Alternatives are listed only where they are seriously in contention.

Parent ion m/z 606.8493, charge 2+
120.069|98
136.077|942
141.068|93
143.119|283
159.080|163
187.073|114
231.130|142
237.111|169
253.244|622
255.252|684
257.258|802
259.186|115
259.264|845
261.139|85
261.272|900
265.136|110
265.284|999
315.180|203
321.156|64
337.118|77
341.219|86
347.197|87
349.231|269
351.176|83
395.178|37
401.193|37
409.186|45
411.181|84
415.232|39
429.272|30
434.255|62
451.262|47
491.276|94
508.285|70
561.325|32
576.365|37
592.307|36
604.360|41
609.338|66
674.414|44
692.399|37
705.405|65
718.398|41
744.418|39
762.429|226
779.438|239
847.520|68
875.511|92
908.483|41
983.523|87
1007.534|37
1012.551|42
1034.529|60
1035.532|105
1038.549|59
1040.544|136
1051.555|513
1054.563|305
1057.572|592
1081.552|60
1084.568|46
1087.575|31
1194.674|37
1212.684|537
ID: (+304.21)-EGITGLYR
Match probability: 0.99
Not ruled out: n/a
Precursor error: +0.5 ppm
Matched intensity: 22%
Bond coverage: 6 of 7
Order not fixed by the main ion series: Y7-R8
Peak assignments:
y_3: 451.262
y_4: 508.285
y_5: 609.338
y_7: 779.438
b_1: 434.255
b_2: 491.276
b_3: 604.360
b_4: 705.405
b_5: 762.429
b_6: 875.511
y_2-NH3: 321.156
y_5-NH3: 592.307
b_5-H2O: 744.418
a_3: 576.365
a_6: 847.520
precursor: 1212.684
Imm-Y: 136.077

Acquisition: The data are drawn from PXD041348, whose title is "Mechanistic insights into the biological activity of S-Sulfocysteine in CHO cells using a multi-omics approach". The sample was taken from Cricetulus griseus. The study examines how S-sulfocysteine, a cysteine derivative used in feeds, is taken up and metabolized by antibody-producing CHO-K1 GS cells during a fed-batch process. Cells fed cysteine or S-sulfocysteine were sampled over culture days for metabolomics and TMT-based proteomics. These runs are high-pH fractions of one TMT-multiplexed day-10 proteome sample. Experimental condition: run type: fraction series; strain: CHO-K1 GS; material: cells; extract: tryptic peptides, high pH reversed-phase fraction; fraction: fraction 2. Proteolytic enzyme: trypsin. Spectrometer: timsTOF Pro.